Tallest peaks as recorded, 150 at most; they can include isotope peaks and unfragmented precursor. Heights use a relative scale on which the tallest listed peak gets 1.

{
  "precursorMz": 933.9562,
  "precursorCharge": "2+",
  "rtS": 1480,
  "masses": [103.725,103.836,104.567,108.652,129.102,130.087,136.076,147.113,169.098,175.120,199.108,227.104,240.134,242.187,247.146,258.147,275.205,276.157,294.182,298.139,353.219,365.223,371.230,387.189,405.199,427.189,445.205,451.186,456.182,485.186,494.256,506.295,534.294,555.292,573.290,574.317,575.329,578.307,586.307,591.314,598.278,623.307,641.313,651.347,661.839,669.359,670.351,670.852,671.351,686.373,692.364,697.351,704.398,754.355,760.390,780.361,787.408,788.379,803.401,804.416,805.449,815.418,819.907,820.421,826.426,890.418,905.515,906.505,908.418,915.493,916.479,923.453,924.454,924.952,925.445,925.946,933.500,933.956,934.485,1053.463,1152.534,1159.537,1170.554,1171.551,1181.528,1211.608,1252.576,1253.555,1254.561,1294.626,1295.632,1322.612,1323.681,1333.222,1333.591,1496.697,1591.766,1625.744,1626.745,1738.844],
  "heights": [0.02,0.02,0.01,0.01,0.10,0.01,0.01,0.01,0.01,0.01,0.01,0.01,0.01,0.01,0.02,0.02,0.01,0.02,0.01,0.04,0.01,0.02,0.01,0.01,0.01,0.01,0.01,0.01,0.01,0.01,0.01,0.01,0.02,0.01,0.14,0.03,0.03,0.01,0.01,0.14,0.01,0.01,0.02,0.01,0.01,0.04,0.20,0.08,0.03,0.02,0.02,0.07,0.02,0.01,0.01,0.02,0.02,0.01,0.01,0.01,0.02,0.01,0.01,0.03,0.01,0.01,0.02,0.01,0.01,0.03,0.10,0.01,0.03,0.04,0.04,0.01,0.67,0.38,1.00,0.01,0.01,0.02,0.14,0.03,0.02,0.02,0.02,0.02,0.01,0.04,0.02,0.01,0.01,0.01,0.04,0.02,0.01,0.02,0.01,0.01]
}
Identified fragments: y1-H2O (129.102) | y1-NH3 (130.087) | imm. Y (136.076) | y1 (147.113) | b2 (242.187) | y2-H2O (258.147) | y2 (276.157) | PAE internal (298.139) | b3-H2O (353.219) | b3 (371.230) | y3-H2O (387.189) | y3 (405.199) | PEEE internal (485.186) | a4 (506.295) | b4 (534.294) | y5 (573.290) | PEEEI internal (598.278) | a5 (669.359) | y6 (686.373) | b5 (697.351) | y7 (815.418) | b7 (923.453) | prec-H2O^2 (924.952) | prec-H2O^2 iso1 (925.445) | prec-H2O^2 iso2 (925.946) | prec^2 (933.956) | y10-H2O (1152.534) | y10 (1170.554) | y10 iso1 (1171.551) | b9 (1181.528) | b10 (1294.626) | b10 iso1 (1295.632) | y12 (1496.697) | b13 (1591.766) | y13 (1625.744) | y13 iso1 (1626.745)
Top hit: KIEYYPEEEIPAEEK (confidence 99%)
PTMs: none | Theoretical neutral mass: 1865.8935 Da | Error: +2.3 ppm | Explained intensity: 31% | Bond coverage: 11 of 14 | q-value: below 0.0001 | Protein: Uncharacterized protein (Celly_2681, F0RAD5) | Residues: 296-310 | Order taken from the database: K1-I2, P6-E7, P11-A12

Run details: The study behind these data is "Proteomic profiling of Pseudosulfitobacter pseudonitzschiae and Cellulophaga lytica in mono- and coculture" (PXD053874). Species listed for the study: Cellulophaga lytica and Pseudosulfitobacter pseudonitzschiae. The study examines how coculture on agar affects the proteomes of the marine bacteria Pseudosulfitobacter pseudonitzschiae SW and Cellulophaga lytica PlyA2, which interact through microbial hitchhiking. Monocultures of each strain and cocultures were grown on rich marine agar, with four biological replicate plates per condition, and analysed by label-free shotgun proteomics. Sample conditions: material: cells from agar colonies; medium: RMAR agar (1.2% agar). The peptides result from digestion with trypsin. Instrument: Orbitrap Exploris 480, HCD.